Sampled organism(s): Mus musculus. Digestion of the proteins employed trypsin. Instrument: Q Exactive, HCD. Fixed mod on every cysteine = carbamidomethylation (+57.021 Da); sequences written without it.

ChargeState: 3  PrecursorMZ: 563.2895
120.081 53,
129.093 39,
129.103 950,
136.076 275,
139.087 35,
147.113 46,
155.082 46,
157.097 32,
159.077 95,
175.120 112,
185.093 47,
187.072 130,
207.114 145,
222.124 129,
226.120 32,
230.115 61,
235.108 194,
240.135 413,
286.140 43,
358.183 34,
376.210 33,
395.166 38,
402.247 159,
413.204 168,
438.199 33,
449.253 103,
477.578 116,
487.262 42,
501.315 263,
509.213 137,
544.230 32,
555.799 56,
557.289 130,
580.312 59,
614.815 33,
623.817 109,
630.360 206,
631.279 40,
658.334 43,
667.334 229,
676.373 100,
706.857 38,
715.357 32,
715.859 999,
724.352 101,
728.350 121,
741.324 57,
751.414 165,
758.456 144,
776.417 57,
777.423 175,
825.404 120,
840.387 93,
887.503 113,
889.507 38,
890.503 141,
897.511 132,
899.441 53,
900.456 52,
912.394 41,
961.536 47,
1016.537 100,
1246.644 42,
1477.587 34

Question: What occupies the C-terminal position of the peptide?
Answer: Arginine [R].

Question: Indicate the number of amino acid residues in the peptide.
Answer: It has 15 residues.

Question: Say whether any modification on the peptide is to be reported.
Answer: Modifications to report: none.

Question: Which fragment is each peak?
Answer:
  175.120 y(1) +R
  402.247 y(4) +GGL
  501.315 y(5) +V
  630.360 y(6) +E
  758.456 y(7) +K
  887.503 y(8) +E
  1016.537 y(9) +E
  1246.644 y(11) +TE
  623.817 y(11)^2
  667.334 y(12)^2 +S
  715.859 y(13)^2 +P
  477.578 y(13)^3
  614.815 y(11)-H2O^2
  658.334 y(12)-H2O^2
  706.857 y(13)-H2O^2
  240.135 b(2)-H2O
  912.394 b(8)-H2O
  557.289 p-H2O^3
  129.103 VG-CO internal
  157.097 VG internal
  185.093 PS internal
  286.140 PST internal
  544.230 PSTEE internal

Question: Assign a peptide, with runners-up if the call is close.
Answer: EKPSTEEEKEVGGLR
ID confidence: 99%
Runners-up: none in contention